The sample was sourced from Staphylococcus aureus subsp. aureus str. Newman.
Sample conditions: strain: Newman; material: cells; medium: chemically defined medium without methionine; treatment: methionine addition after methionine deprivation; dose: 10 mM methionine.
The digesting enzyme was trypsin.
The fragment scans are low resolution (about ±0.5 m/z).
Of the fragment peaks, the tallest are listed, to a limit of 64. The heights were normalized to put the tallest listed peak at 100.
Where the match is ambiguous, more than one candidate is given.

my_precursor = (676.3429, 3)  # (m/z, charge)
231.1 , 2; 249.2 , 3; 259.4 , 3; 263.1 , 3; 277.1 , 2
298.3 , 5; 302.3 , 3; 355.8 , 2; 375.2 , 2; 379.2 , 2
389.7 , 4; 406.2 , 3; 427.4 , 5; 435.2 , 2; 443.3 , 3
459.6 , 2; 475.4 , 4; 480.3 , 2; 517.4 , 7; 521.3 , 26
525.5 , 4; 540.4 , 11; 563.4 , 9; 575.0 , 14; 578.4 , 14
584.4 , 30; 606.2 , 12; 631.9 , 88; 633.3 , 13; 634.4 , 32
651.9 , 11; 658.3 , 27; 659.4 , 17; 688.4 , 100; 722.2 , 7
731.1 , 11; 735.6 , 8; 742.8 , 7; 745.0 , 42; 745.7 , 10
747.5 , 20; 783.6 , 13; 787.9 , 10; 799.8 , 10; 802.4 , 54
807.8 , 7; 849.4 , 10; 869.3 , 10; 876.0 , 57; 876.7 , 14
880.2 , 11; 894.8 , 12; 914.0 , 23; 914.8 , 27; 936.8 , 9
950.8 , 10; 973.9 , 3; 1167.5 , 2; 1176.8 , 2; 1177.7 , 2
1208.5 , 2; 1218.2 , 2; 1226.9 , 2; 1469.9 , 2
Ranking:
  EFFDLLNDHLNEIEIR[Label:13C(6)15N(4)] [almost certain, 99%]
Modified residues: a heavy SILAC label on R16
Precursor error: +1.6 ppm
Bonds covered: 12 of 15
Source protein: Uncharacterized protein (NWMN_0024, A0A0H3K660)
Protein's organism: Staphylococcus aureus
Marked peaks:
y2 298.3
y3 427.4
y4 540.4
y6 783.6
y8++ 517.4
y9++ 575.0
y10++ 631.9
y11++ 688.4
y11+++ 459.6
y12++ 745.0
y13++ 802.4
y14++ 876.0
y14+++ 584.4
y15+++ 633.3
b2 277.1
b3-H2O 406.2
b4-H2O 521.3
b5-H2O 634.4
b6-H2O 747.5
a2 249.2